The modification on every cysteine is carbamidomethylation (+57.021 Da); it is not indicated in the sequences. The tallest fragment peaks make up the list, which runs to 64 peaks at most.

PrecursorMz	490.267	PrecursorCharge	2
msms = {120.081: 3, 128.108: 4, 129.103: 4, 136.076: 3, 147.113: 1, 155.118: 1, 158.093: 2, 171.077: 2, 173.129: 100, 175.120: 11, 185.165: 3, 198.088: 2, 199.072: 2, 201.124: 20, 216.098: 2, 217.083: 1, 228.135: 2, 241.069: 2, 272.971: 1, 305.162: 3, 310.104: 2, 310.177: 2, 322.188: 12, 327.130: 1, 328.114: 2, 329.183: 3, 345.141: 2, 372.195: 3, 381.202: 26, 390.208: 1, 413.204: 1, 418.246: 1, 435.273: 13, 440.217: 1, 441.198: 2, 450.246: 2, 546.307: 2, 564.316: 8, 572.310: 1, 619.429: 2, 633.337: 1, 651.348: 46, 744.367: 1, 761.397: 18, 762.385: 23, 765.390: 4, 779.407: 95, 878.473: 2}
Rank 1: TVQSELFR (99%)
PTMs: none | Calculated mass: 978.5134 Da | Backbone bonds with an ion: 7 of 7 | Protein's organism: Homo sapiens | Order taken from the database: none
Annotated peaks:
175.120	y1
322.188	y2
435.273	y3
564.316	y4
651.348	y5
779.407	y6
390.208	y6(2+)
878.473	y7
201.124	b2
329.183	b3
158.093	y1-NH3
305.162	y2-NH3
418.246	y3-NH3
546.307	y4-H2O
633.337	y5-H2O
761.397	y6-H2O
762.385	y6-NH3
381.202	y6-H2O(2+)
173.129	a2
198.088	int QS-H2O
199.072	int SE-H2O
216.098	int QS
217.083	int SE
228.135	int VQ
327.130	int QSE-H2O
345.141	int QSE
120.081	imm(F)

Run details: The analysed material came from Homo sapiens. Fragmentation | HCD.